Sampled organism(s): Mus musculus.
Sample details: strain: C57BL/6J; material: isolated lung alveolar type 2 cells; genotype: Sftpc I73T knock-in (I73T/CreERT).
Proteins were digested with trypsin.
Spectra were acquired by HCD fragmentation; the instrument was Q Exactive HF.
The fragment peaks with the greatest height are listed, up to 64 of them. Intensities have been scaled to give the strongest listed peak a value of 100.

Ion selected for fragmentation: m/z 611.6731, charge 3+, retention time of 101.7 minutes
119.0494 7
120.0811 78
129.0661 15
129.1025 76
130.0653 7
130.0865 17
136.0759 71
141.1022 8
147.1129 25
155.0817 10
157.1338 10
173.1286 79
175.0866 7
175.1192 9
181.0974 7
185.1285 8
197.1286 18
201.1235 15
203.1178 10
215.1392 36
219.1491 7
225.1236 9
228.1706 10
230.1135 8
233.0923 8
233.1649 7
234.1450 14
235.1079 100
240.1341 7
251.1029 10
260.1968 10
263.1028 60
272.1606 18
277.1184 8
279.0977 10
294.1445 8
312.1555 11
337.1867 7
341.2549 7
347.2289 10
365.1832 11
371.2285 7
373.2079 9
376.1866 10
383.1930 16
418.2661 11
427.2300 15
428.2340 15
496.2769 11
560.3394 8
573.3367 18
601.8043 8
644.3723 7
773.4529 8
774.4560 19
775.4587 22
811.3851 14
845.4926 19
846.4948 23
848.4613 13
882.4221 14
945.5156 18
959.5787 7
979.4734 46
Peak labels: 147.1129 [y1] | 260.1968 [y2] | 347.2289 [y3] | 811.3851 [y7] | 882.4221 [y8] | 979.4734 [y9] | 371.2285 [b7^2+] | 129.1025 [y1-H2O] | 130.0865 [y1-NH3] | 225.1236 [b2-H2O] | 312.1555 [b3-H2O] | 383.1930 [b4-H2O] | 496.2769 [b5-H2O] | 215.1392 [a2] | 272.1606 [int. LSA] | 341.2549 [int. LVK] | 136.0759 [immonium Y]
Interpretation: ELSALVKIPAGEDYSLK 90%
Elemental formula: C83H137N19O27; Mass error: +2.4 ppm; Matched intensity: 33%; Backbone bonds with an ion: 7 of 16; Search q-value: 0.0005
Another precursor seems to contribute: DFLAGGVAAAISK [z=2] - 234.1450 [y2] | 263.1028 [b2] | 376.1866 [b3] | 418.2661 [y4] | 560.3394 [y6] | 773.4529 [y9]